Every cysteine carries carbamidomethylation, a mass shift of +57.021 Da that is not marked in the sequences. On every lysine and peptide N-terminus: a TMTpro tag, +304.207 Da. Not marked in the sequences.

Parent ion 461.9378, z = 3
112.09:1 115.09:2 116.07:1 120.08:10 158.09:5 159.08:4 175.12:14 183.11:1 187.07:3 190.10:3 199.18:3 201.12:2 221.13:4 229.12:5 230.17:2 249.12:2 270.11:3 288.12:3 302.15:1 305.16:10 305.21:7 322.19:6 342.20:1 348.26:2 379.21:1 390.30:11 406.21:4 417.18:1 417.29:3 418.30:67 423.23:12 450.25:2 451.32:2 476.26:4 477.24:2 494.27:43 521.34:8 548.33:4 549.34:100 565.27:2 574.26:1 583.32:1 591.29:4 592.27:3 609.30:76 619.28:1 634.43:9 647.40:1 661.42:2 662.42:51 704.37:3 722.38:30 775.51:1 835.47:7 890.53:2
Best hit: LMLLDATFR, probability 99%
PTMs: only the fixed ones; Calculated monoisotopic mass: 1382.7916 Da; Error: -0.1 ppm; Intensity explained: 94%; Bond coverage: 8 of 8; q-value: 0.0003; Observed mass: 1382.792 Da
Matched peaks: b(2) (549.34), y(5) (609.30), b(1) (418.30), b(3) (662.42), y(4) (494.27), y(6) (722.38), y(1) (175.12), y(3) (423.23), a(1) (390.30), y(2)-NH3 (305.16), F immonium (120.08), a(3) (634.43), a(2) (521.34), tag ion (305.21), y(7) (835.47), y(2) (322.19), y(1)-NH3 (158.09), internal LD (229.12), internal TF-CO (221.13), y(5)-H2O (591.29), internal DA-CO (159.08), y(3)-NH3 (406.21), y(4)-H2O (476.26), internal DAT (288.12), y(6)-H2O (704.37), y(5)-NH3 (592.27), internal DAT-H2O (270.11), internal DA (187.07), internal LD-CO (201.12), internal TF (249.12), b(5) (890.53), y(4)-NH3 (477.24), R-NH3 immonium (112.09), b(4) (775.51), internal LLD (342.20)

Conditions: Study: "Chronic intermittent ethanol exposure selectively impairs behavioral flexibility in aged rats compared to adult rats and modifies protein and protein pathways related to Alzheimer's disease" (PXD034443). Derived from Rattus norvegicus. Sample details: material: hippocampus; time: young adult (8 weeks old at start); tmt mix: ethanol gavage and water gavage rats; fraction: 20. Proteolysis: trypsin. Measurements were performed with Q Exactive HF as the instrument.